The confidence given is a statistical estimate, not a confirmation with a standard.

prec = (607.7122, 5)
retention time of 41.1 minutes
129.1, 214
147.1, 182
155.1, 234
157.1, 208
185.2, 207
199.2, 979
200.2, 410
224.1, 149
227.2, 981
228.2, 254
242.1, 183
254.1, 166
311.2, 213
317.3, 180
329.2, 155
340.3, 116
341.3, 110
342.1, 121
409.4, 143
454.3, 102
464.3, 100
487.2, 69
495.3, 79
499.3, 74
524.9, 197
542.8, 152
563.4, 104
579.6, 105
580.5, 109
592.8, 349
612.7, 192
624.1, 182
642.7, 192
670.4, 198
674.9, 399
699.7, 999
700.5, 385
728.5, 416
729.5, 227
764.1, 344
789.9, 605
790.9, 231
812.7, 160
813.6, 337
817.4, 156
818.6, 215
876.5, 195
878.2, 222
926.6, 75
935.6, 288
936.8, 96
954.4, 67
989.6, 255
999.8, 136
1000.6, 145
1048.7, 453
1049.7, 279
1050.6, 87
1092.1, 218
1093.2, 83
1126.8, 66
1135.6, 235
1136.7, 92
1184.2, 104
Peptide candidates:
- LLLPGSSPSSPEDEVKDREGEVTASHGLK (0.99)
Elemental formula: C129H212N36O48; Monoisotopic mass: 3033.5255 Da; Mass error: -0.3 ppm; Intensity explained: 54%; Backbone bonds with an ion: 16 of 28; Species: Mus musculus; Residues whose order the peaks leave open: P4-S7, K16-D17, E19-S25, G27-L28
Ions assigned: 147.1 y1 | 317.3 y3 | 454.3 y4 | 764.1 y14++ | 813.6 y15++ | 542.8 y15+++ | 878.2 y16++ | 935.6 y17++ | 624.1 y17+++ | 999.8 y18++ | 1048.7 y19++ | 699.7 y19+++ | 1092.1 y20++ | 728.5 y20+++ | 1135.6 y21++ | 1184.2 y22++ | 789.9 y22+++ | 227.2 b2 | 340.3 b3 | 876.5 b17++ | 954.4 b18++ | 129.1 y1-H2O | 242.1 y2-H2O | 926.6 y17-H2O++ | 1126.8 y21-H2O++ | 563.4 b6-H2O | 199.2 a2

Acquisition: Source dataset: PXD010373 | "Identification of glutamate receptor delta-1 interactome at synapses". The sample was sourced from Mus musculus. The protease used was trypsin. Precursors were fragmented using HCD; instrument: Orbitrap Fusion Lumos. Expect fragment mass errors of up to 0.5 m/z.